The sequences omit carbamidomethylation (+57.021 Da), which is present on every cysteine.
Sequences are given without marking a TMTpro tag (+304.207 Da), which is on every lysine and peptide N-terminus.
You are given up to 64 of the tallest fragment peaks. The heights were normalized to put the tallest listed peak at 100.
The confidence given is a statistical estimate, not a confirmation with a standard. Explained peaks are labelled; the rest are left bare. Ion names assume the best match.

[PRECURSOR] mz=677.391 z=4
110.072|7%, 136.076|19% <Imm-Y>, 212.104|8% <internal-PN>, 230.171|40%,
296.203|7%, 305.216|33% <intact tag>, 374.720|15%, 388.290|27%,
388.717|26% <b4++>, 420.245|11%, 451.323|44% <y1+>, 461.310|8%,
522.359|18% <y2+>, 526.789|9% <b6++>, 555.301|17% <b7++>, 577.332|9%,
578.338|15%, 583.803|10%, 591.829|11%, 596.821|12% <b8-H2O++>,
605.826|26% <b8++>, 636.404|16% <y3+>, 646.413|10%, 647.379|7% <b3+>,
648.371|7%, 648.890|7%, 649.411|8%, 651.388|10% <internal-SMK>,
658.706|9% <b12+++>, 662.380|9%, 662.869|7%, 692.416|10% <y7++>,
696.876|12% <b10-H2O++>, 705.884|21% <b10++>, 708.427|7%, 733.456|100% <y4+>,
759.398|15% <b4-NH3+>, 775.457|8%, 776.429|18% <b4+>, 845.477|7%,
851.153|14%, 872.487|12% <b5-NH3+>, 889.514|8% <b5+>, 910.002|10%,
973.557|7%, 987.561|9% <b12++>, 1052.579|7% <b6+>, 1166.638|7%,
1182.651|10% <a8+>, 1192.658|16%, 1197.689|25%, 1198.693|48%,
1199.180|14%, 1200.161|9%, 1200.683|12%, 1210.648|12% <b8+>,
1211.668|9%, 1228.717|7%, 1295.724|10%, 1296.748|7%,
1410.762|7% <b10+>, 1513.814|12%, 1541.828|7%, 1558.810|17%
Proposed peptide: RGEEIYGTISMKPNAK
Conf.: 0.99
Alternative assignments: none found
Mods: only the fixed ones; Formula: C101[13C]21H203N25[15N]6O34S; Monoisotopic mass: 2705.5356 Da; Matched intensity: 52%; Bonds covered: 12 of 15; Taxon: Mus musculus; Neutral mass: 2705.535 Da

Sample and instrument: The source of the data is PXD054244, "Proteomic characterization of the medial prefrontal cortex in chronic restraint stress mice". The origin of the sample is Mus musculus. The sample: material: medial prefrontal cortex. The proteins had been digested by trypsin. Spectra were acquired on Orbitrap Fusion Lumos.